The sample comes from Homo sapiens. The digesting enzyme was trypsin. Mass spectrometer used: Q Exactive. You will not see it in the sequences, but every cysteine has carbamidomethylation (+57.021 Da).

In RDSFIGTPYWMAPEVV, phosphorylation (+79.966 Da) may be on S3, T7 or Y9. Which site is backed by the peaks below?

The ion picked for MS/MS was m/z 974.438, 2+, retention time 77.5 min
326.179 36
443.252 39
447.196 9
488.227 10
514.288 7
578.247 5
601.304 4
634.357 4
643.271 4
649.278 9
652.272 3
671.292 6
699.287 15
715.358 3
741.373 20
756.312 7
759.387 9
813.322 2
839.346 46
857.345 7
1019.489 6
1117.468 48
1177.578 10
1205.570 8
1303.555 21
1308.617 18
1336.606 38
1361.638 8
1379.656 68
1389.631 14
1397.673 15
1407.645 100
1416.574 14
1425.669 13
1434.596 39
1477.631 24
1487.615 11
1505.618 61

site: S3 | peptide: RDS(ph)FIGTPYWMAPEVV. The fragment evidence, b5 at 699.287 and b6 at 756.312, agrees with S3 but not with T7. On the basis of b5 at 699.287 and b6 at 756.312, the site that fits is S3, not Y9.

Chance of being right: 0.99
Explained peaks: y4 at 443.252, y5 at 514.288, b5 at 699.287, b6 at 756.312, b7 at 857.345, b9 at 1117.468, b10 at 1303.555, b10²⁺ at 652.272, b11 at 1434.596, b12 at 1505.618, b4-H3PO4 at 488.227, b5-H3PO4 at 601.304, b7-H3PO4 at 759.387, b7-H2O at 839.346, b9-H3PO4 at 1019.489, b10-H3PO4 at 1205.570, b10-H2O²⁺ at 643.271, b11-H3PO4 at 1336.606, b11-H2O at 1416.574, b12-H3PO4 at 1407.645, b12-H2O at 1487.615, a5 at 671.292, a12 at 1477.631, internal PYWM at 578.247, internal PYWMA at 649.278